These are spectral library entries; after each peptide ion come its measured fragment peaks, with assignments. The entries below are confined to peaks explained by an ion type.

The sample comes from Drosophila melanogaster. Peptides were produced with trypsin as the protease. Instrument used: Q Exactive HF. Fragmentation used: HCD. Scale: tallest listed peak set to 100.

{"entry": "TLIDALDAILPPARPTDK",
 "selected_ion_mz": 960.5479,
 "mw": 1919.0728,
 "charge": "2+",
 "MZ": [147.1119, 187.1446, 197.1278, 215.1388, 300.1572, 371.1905, 413.2401, 425.2373, 443.2506, 460.2397, 496.2776, 514.2869, 609.3643, 724.3844, 742.3992, 784.4299, 785.4436, 795.4266, 813.4398, 864.4501, 881.4854, 926.5206, 994.5709, 1107.6559, 1178.6808, 1293.7151, 1406.8033, 1477.8217, 1592.8541],
 "height": [2, 6, 2, 12, 4, 2, 3, 3, 4, 2, 9, 10, 3, 2, 8, 6, 3, 10, 17, 4, 100, 8, 27, 15, 13, 22, 11, 3, 6],
 "annotation": ["y1", "a2", "b2-H2O", "b2", "IDA internal", "ALDA internal", "LIDA internal", "b4-H2O", "b4", "y4", "b5-H2O", "b5", "b6-H2O", "b7-H2O", "b7", "y7", "a8", "b8-H2O", "b8", "y8-NH3", "y8", "b9", "y9", "y10", "y11", "y12", "y13", "y14", "y15"]}
Chance of being right: 99%

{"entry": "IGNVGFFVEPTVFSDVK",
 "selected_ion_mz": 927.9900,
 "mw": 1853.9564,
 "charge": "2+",
 "MZ": [171.1131, 172.0723, 186.1246, 214.1192, 246.1823, 271.1405, 285.1566, 304.1664, 328.1622, 352.1665, 356.2302, 384.2259, 423.2406, 424.2202, 441.2466, 448.2410, 449.2019, 451.2331, 560.3223, 571.2953, 588.3197, 595.3104, 647.3102, 694.3760, 718.3625, 735.3824, 817.4281, 874.4680, 892.4823, 1003.5136, 1004.5026, 1021.5242, 1120.5938, 1267.6626, 1414.7386, 1471.7544, 1570.8105],
 "height": [9, 8, 15, 7, 10, 13, 76, 6, 8, 8, 35, 9, 6, 8, 6, 16, 5, 6, 5, 22, 6, 34, 19, 9, 14, 6, 7, 6, 100, 22, 8, 59, 63, 72, 22, 72, 7],
 "annotation": ["b2", "GN internal", "NV-CO internal", "NV internal", "y2", "GNV internal", "b3", "VGF internal", "GNVG internal", "GFF internal", "a4", "b4", "b5-H2O", "b5-NH3", "b5", "y4", "VFSD internal", "VGFF internal", "a6", "b6-NH3", "b6", "y5", "PTVFSD internal", "y6", "b7-NH3", "b7", "b8-NH3", "y8-H2O", "y8", "y9-H2O", "y9-NH3", "y9", "y10", "y11", "y12", "y13", "y14"]}
Chance of being right: 99%

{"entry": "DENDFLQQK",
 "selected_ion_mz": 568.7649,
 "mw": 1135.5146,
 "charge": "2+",
 "MZ": [84.0453, 84.0814, 86.0973, 87.0557, 88.0400, 101.0714, 102.0556, 120.0810, 129.1022, 130.0866, 147.1133, 217.0826, 245.0783, 257.1633, 258.1454, 275.1736, 377.1448, 385.2221, 386.2051, 403.2337, 516.3154, 663.3860, 778.4087, 875.4240, 892.4541],
 "height": [64, 27, 60, 16, 32, 18, 32, 20, 44, 23, 62, 100, 51, 16, 40, 40, 16, 30, 35, 22, 45, 34, 25, 27, 58],
 "annotation": ["Imm-E-H2O", "Imm-K-NH3", "Imm-L/I", "Imm-N", "a1", "Imm-Q", "Imm-E", "Imm-F", "y1-H2O", "y1-NH3", "y1", "a2", "b2", "y2-H2O", "y2-NH3", "y2", "NDF internal", "y3-H2O", "y3-NH3", "y3", "y4", "y5", "y6", "y7-NH3", "y7"]}
Chance of being right: 99%